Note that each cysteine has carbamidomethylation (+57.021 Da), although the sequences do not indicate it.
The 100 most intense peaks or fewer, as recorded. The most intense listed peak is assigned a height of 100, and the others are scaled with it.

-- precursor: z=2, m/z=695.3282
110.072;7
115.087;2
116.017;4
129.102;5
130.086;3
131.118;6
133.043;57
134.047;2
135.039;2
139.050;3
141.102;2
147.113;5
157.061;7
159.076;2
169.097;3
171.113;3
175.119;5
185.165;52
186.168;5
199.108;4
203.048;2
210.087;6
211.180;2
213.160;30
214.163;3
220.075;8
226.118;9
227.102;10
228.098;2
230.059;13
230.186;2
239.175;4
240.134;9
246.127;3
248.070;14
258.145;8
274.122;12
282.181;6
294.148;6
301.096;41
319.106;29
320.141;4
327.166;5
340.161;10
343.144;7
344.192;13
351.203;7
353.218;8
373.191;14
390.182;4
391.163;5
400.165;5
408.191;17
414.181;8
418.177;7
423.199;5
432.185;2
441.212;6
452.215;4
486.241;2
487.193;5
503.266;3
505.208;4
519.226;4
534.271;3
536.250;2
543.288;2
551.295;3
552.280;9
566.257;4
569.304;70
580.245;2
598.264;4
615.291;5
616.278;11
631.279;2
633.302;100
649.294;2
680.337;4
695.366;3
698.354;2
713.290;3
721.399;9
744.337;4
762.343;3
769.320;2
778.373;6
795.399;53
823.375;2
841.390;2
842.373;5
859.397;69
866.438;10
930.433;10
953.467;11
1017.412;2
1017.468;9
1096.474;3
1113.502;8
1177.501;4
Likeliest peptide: VLCSAPEPQNM[Oxidation]K [99%]
Mods: oxidation on M11; Formula: C57H96N16O20S2; Calculated monoisotopic mass: 1388.6428 Da; Precursor neutral mass: 1388.642 Da
Fragment matches: 129.10 y1-H2O+, 130.09 y1-NH3+, 133.04 C(cam) immonium, 134.05 C(cam) immonium 13C, 147.11 y1+, 185.17 a2+, 186.17 a2+ 13C, 213.16 b2+, 214.16 b2+ 13C, 294.15 y2+, 301.10 internal CSA-H2O, 319.11 internal CSA, 340.16 internal PQN, 344.19 y3-CH4SO+, 373.19 b3+, 390.18 y3-H2O+, 391.16 y3-NH3+, 408.19 y3+, 452.22 internal PEPQ, 487.19 internal PQNM[Oxidation], 519.23 y4-NH3+, 536.25 y4+, 566.26 internal PEPQN, 569.30 y5-CH4SO+, 580.25 y10-H2O++, 616.28 y5-NH3+, 633.30 y5+, 713.29 internal PEPQNM[Oxidation], 744.34 y6-H2O+, 762.34 y6+, 795.40 y7-CH4SO+, 841.39 y7-H2O+, 842.37 y7-NH3+, 859.40 y7+, 866.44 y8-CH4SO+, 930.43 y8+, 953.47 y9-CH4SO+, 1017.47 y9+, 1113.50 y10-CH4SO+, 1177.50 y10+

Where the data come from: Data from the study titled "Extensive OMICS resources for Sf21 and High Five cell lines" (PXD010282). Organisms in this study: Spodoptera frugiperda and Trichoplusia ni. Recorded for this sample: strain: Sf21; material: cells; extract: tryptic peptides, high pH reversed-phase prefractionated; method: MaxQuant Andromeda peak list, HCD FTMS. Enzyme used for proteolysis: trypsin. Processing: isotope clusters collapsed and converted to charge 1; other peaks left as measured.